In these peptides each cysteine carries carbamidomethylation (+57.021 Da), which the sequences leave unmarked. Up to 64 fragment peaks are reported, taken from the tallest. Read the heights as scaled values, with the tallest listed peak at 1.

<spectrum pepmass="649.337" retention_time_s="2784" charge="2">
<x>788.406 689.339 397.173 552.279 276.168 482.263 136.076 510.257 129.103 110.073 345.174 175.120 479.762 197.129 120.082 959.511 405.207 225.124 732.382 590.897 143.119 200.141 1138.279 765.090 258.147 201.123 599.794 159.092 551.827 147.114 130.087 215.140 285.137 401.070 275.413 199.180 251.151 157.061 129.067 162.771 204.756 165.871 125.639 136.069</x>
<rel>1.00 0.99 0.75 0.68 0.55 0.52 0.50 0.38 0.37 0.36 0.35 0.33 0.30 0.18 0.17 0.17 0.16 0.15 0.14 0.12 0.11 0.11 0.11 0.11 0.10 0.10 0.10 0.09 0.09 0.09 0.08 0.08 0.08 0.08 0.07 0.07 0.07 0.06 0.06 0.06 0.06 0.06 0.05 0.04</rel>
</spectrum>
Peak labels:
175.120 → y1 +R
276.168 → y2 +T
405.207 → y3 +E
552.279 → y4 +F
689.339 → y5 +H
345.174 → y5^2+
788.406 → y6 +V
479.762 → y8^2+ +GI
225.124 → b2 +[Gln->pyro-Glu]-QI
397.173 → b4 +DG
510.257 → b5 +I
197.129 → a2
482.263 → a5
285.137 → int(HF)
110.073 → imm(H)
120.082 → imm(F)
Peptide call: [Gln->pyro-Glu]-QIDGIVHFETR [confident]
Mods: cyclisation to pyroglutamate on the N-terminus
Bonds covered: 9 of 10
From protein: COP9 signalosome complex subunit 4 (COPS4, Q9BT78)
Protein positions: 354-364
Precursor neutral mass: 1296.659 Da

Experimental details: Sample species: Homo sapiens. Acquired with HCD fragmentation.